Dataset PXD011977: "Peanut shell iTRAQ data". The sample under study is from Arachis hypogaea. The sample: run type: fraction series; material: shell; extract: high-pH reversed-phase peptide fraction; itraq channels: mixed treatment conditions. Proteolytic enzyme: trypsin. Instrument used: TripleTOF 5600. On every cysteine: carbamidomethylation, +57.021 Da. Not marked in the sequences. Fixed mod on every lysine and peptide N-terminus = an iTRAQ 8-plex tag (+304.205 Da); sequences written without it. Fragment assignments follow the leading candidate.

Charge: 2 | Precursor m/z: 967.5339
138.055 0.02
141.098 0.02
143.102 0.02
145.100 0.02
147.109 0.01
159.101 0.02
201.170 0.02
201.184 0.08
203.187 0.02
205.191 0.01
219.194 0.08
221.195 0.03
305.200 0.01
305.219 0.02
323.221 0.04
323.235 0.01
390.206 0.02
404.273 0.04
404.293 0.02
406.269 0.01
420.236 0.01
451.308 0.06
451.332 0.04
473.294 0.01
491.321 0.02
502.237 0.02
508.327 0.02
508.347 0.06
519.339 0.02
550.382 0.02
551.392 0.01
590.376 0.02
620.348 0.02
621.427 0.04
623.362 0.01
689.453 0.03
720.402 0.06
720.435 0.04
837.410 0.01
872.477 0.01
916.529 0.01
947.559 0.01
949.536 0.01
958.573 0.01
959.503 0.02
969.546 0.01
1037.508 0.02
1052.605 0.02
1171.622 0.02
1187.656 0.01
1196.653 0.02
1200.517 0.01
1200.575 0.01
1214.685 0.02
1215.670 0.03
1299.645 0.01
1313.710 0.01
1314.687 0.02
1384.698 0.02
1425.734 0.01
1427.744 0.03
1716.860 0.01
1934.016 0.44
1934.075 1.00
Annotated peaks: 550.382 y2 +VK; 621.427 y3 +A; 1314.687 y9; 404.273 b1 +V; 491.321 b2 +S; 620.348 b3 +E; 837.410 b5 +GC; 1384.698 b10; 1425.734 y10-H2O; 473.294 b2-H2O
Putative IDs:
#1 VSEGCEAYIAVK | 90%
Formula: C71[13C]14H140N20[15N]2O26S
Precursor error: +4.8 ppm
Backbone bonds with an ion: 6 of 11
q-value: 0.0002
Residues whose order the peaks leave open: G4-C5, E6-I9, V11-K12